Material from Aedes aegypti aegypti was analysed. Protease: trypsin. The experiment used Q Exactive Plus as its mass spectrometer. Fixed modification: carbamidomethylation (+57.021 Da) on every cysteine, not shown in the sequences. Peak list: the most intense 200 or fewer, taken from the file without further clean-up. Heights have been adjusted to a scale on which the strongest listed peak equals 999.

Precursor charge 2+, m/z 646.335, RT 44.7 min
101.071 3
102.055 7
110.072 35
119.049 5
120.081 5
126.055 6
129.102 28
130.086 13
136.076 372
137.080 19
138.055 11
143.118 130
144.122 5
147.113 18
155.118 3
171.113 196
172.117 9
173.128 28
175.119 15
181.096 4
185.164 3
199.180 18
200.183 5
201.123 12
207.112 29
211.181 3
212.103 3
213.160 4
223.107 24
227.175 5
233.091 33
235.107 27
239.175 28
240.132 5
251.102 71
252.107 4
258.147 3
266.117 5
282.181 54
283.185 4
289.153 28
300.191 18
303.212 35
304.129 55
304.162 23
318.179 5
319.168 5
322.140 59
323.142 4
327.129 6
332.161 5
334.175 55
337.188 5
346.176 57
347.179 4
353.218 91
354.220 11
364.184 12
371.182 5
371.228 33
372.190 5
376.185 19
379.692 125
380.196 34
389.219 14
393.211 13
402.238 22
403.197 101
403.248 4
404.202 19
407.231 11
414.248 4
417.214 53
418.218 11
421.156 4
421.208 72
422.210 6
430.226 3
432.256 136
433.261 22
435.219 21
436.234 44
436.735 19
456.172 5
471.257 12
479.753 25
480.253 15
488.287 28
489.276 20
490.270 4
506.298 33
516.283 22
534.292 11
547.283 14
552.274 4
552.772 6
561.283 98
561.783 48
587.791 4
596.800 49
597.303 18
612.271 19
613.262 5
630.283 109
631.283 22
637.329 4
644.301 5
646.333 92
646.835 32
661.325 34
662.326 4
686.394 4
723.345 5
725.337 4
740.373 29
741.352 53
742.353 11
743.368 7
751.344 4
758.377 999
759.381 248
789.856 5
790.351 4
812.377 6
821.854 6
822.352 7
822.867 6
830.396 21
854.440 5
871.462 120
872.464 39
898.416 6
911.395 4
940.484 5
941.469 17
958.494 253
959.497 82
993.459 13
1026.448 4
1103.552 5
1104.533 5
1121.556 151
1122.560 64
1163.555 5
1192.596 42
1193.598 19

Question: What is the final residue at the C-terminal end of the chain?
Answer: Residue: lysine (K).

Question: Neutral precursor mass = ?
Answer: Applying (m/z − 1.00728) × 2 yields 1290.655 Da.

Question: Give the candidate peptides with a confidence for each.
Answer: VAYSLPNDERK
Estimated confidence: high, 99%
Alternatives: none

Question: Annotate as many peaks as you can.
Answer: y1 = 147.113 | y2 = 303.212 | y3 = 432.256 | y4 = 547.283 | y5 = 661.325 | y6 = 758.377 | y6 2+ = 379.692 | y7 = 871.462 | y7 2+ = 436.234 | y8 = 958.494 | y8 2+ = 479.753 | y9 = 1121.556 | y9 2+ = 561.283 | y10 = 1192.596 | y10 2+ = 596.800 | b2 = 171.113 | b3 = 334.175 | b4 = 421.208 | b5 = 534.292 | y1-H2O = 129.102 | y1-NH3 = 130.086 | y3-H2O = 414.248 | y5-NH3 = 644.301 | y6-H2O = 740.373 | y6-NH3 = 741.352 | y6-NH3 2+ = 371.182 | y7-NH3 = 854.440 | y8-H2O = 940.484 | y8-NH3 = 941.469 | y9-H2O = 1103.552 | y9-NH3 = 1104.533 | y9-H2O 2+ = 552.274 | y9-NH3 2+ = 552.772 | y10-H2O 2+ = 587.791 | b4-H2O = 403.197 | b5-H2O = 516.283 | a2 = 143.118 | a4 = 393.211 | a5 = 506.298 | precursor-H2O 2+ = 637.329 | precursor 2+ = 646.333 | internal SL-CO = 173.128 | internal SL = 201.123 | internal AY-CO = 207.112 | internal PN = 212.103 | internal YS-CO = 223.107 | internal YS-H2O = 233.091 | internal AY = 235.107 | internal YS = 251.102 | internal AYS-H2O = 304.129 | internal AYS = 322.140 | internal PND = 327.129 | internal YSL-H2O = 346.176 | internal YSL = 364.184 | internal PNDE = 456.172 | internal PNDER = 612.271 | imm E = 102.055 | imm Y = 136.076 | imm Y 13C = 137.080 | a2 13C = 144.122 | b2 13C = 172.117 | internal YS 13C = 252.107 | internal AYS 13C = 323.142 | internal YSL-H2O 13C = 347.179 | y6 2+ 13C = 380.196 | b4-H2O 13C = 404.202 | b4 13C = 422.210 | y3 13C = 433.261 | y7 2+ 13C = 436.735 | y8 2+ 13C = 480.253 | y9 2+ 13C = 561.783 | y10 2+ 13C = 597.303 | precursor 2+ 13C = 646.835 | y5 13C = 662.326 | y6-NH3 13C = 742.353 | y6 13C = 759.381 | y7 13C = 872.464 | y8 13C = 959.497 | y9 13C = 1122.560 | y10 13C = 1193.598

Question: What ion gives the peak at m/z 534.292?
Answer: The m/z 534.292 peak is b5, meaning the first 5 residues (VAYSL), charge 1+.

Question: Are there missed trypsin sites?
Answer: After R10; 1 in total.

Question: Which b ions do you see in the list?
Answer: b2, b3, b4 and b5.

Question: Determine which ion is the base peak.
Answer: That peak, m/z 758.377, is y6: the last 6 residues (PNDERK), charge 1+.